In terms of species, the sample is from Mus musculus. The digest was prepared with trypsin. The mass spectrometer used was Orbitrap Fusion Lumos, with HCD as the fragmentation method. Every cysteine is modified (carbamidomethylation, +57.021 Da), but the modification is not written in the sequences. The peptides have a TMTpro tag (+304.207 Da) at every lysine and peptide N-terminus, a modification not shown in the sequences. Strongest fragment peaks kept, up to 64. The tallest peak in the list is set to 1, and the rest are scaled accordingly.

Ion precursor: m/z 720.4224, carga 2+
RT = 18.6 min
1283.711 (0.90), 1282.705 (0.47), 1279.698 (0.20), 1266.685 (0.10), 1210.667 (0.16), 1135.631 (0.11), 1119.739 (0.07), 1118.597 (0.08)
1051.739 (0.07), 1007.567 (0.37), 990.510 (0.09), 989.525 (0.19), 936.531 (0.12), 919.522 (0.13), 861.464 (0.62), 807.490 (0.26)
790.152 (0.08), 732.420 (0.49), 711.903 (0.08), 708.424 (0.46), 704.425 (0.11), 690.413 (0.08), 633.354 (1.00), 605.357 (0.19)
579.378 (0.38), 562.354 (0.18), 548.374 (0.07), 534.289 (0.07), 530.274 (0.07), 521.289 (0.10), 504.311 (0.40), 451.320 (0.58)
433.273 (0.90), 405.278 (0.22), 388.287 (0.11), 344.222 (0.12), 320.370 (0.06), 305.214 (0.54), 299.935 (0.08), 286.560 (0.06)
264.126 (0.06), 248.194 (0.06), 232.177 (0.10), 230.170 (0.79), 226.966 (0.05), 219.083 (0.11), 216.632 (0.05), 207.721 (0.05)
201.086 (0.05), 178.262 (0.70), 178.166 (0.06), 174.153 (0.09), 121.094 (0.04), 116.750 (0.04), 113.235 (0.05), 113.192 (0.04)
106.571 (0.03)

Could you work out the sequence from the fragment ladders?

A precursor at m/z 720.4224 with charge 2+ means a neutral mass of 1438.830 Da.

y series, read from the C-terminus, beginning at water plus a proton (19.018):
y1 451.320: +432.302 = K(+304.21)
y2 579.378: +128.058 = Q
y3 708.424: +129.046 = E
y4 807.490: +99.066 = V
y5 936.531: +129.041 = E
y6 1007.567: +71.036 = A
Last y ion to MH+: 432.27 = Q with the terminal +304.21

b series, N-terminal end first, starting from the mass of a proton (1.007):
b1 433.273: +432.266 = Q with the terminal +304.21
b2 504.311: +71.038 = A
b3 633.354: +129.043 = E
b4 732.420: +99.066 = V
b5 861.464: +129.044 = E
b6 989.525: +128.061 = Q
From the final b ion to the full peptide (MH+, water subtracted): 432.30 = K(+304.21)

Peptide matched to the spectrum: QAEVEQK, computed mass 1438.828 Da.

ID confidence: high
Assignments: 633.354 [b3], 433.273 [b1], 861.464 [b5], 451.320 [y1], 305.214 [tag ion], 732.420 [b4], 708.424 [y3], 504.311 [b2], 579.378 [y2], 1007.567 [y6], 807.490 [y4], 405.278 [a1], 989.525 [b6], 605.357 [a3], 562.354 [y2-17], 936.531 [y5], 704.425 [a4], 690.413 [y3-18], 711.903 [parent-17^2+], 201.086 [int(AE)]